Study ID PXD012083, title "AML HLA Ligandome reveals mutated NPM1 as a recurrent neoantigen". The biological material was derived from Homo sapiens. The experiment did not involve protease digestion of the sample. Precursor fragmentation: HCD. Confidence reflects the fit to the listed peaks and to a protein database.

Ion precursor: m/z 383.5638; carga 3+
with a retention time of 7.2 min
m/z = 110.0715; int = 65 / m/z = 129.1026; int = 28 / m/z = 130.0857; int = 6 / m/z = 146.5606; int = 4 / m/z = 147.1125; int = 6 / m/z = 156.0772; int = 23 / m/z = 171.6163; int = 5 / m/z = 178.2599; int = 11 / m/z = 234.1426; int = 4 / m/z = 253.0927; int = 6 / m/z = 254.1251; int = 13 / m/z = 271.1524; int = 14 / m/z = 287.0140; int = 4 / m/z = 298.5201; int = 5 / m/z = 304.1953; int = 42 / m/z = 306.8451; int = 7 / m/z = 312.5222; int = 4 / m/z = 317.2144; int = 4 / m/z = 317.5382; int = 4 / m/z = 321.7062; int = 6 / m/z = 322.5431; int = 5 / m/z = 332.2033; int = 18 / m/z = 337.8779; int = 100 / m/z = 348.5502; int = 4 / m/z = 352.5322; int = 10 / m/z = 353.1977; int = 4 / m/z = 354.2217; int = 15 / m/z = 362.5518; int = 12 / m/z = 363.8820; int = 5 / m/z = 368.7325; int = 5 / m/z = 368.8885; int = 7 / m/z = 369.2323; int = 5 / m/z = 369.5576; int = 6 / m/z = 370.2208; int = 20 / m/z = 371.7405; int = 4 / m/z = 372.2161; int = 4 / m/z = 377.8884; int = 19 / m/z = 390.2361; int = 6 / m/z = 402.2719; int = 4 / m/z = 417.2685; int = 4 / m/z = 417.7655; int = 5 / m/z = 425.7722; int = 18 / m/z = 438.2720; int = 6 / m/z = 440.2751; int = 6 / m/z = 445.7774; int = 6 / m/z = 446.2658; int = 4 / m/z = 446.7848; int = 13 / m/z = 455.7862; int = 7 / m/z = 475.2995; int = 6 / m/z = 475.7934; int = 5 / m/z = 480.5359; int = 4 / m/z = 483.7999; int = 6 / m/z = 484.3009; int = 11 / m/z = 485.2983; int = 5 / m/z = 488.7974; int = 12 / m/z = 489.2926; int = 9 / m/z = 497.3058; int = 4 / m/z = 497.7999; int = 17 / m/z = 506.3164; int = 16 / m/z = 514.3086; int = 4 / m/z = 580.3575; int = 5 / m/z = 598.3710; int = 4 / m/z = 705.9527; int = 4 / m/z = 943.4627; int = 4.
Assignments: 156.0772 is y1; 390.2361 is y6^2+; 271.1524 is b2; 370.2208 is b3; 234.1426 is b4^2+; 580.3575 is b5; 368.7325 is b6^2+; 446.7848 is b7^2+; 497.3058 is b8^2+; 254.1251 is b2-NH3; 353.1977 is b3-NH3; 438.2720 is b7-NH3^2+; 488.7974 is b8-NH3^2+; 377.8884 is prec-NH3^3+; 110.0715 is immonium H
Match: NRVPLRRTH
P(correct): 0.99
Other contenders: -
PTMs: none | Explained intensity: 30% | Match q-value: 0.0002 | Source protein: Large ribosomal subunit protein eL6 (RPL6, Q02878) | Protein's organism: Homo sapiens | Measured neutral mass: 1147.670 Da